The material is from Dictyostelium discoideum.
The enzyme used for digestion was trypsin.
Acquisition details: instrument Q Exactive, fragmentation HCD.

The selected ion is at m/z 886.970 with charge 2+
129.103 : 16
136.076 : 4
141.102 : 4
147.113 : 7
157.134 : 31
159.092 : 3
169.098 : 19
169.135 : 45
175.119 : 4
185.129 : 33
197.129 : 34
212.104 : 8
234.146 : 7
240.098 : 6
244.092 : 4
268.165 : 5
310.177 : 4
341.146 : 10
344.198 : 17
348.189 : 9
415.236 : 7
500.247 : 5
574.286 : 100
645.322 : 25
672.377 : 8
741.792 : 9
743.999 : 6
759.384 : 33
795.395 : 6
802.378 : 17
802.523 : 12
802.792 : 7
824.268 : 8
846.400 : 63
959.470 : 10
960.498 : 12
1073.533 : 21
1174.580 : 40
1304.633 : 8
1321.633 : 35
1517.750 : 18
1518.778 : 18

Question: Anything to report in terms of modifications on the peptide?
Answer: No, none to report.

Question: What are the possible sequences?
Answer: AIAPVFTNISNAPENSK, 99%

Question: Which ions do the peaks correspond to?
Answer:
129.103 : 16 y1-18
136.076 : 4 unassigned
141.102 : 4 AP-28 internal
147.113 : 7 y1
157.134 : 31 a2
159.092 : 3 unassigned
169.098 : 19 AP internal
169.135 : 45 PV-28 internal
175.119 : 4 unassigned
185.129 : 33 b2
197.129 : 34 PV internal
212.104 : 8 unassigned
234.146 : 7 y2
240.098 : 6 unassigned
244.092 : 4 EN internal
268.165 : 5 APV internal
310.177 : 4 unassigned
341.146 : 10 PEN internal
344.198 : 17 PVF internal
348.189 : 9 y3
415.236 : 7 APVF internal
500.247 : 5 unassigned
574.286 : 100 y5
645.322 : 25 y6
672.377 : 8 PVFTNI internal
741.792 : 9 unassigned
743.999 : 6 unassigned
759.384 : 33 y14(2+)
795.395 : 6 unassigned
802.378 : 17 unassigned
802.523 : 12 unassigned
802.792 : 7 unassigned
824.268 : 8 unassigned
846.400 : 63 y8
959.470 : 10 y9
960.498 : 12 unassigned
1073.533 : 21 y10
1174.580 : 40 y11
1304.633 : 8 y12-17
1321.633 : 35 y12
1517.750 : 18 y14
1518.778 : 18 unassigned

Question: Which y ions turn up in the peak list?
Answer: y1, y2, y3, y5, y6, y8, y9, y10, y11, y12 and y14.